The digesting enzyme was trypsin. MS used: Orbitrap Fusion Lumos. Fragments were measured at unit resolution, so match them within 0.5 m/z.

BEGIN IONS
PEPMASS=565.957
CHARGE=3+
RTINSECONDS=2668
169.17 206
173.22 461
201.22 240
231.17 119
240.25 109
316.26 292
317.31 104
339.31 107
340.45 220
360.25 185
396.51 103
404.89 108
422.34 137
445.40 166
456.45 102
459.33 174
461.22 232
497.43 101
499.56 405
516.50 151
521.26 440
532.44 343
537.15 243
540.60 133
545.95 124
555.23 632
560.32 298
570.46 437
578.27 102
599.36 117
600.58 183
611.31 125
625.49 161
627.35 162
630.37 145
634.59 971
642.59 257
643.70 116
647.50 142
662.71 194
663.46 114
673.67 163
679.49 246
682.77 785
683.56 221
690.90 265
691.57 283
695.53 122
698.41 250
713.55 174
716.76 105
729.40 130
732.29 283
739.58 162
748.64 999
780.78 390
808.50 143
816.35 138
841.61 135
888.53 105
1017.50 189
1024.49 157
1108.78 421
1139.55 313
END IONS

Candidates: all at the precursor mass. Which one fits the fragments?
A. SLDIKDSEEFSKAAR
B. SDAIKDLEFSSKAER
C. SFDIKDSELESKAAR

SLDIKDSEEFSKAAR, candidate A. Match counts for b and y ions: 17 for A, 2 for B and 5 for C.

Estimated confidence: very high, 99%
Peak assignments: 173.22 (a2+) | 201.22 (b2+) | 316.26 (b3+) | 317.31 (y3+) | 340.45 (y6++) | 404.89 (y7++) | 445.40 (y4+) | 499.56 (y13+++) | 532.44 (y5+) | 560.32 (precursor-H2O+++) | 570.46 (y10++) | 634.59 (y11++) | 679.49 (y6+) | 748.64 (y13++) | 808.50 (y7+) | 888.53 (b8+) | 1017.50 (b9+) | 1024.49 (y9+) | 1139.55 (y10+)